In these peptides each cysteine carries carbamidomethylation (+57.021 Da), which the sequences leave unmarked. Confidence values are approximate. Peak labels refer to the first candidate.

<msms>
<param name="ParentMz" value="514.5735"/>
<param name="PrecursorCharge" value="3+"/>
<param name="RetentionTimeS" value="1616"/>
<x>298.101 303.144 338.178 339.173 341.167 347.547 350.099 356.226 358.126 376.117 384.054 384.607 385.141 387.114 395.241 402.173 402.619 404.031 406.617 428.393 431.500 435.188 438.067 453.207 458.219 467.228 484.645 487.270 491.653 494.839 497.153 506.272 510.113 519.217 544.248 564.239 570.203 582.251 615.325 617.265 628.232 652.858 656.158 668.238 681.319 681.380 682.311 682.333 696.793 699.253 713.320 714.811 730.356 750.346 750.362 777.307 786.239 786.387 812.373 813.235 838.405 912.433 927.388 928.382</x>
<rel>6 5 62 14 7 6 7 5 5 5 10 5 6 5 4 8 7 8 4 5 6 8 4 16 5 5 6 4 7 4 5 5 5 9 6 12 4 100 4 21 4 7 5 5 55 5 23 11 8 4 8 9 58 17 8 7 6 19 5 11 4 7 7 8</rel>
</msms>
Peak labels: 338.178 y2; 453.207 y3; 582.251 y4; 681.319 y5; 341.167 y5(2+); 812.373 y6; 927.388 y7; 714.811 y11(2+); 356.226 b3; 487.270 b4; 615.325 b5; 730.356 b6; 564.239 y4-18; 519.217 y8-18(2+); 713.320 b6-17
Proposed sequence: LKNMQDMVEDYR
Estimated probability: 0.99
Could also be: none found
PTMs: none | Intensity explained: 50% | Backbone bonds with an ion: 9 of 11 | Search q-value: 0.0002 | Protein match: Keratin, type II cytoskeletal 1 (KRT1, P04264) | Species: Homo sapiens | Observed mass: 1540.699 Da | Residues whose order the peaks leave open: K2-N3, Y11-R12

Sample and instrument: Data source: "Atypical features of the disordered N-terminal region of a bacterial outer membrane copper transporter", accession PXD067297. Derived from Caulobacter vibrioides NA1000. Experimental condition: strain: NA1000; medium: PYE. Proteolysis was carried out with trypsin. MS/MS acquired on timsTOF Pro.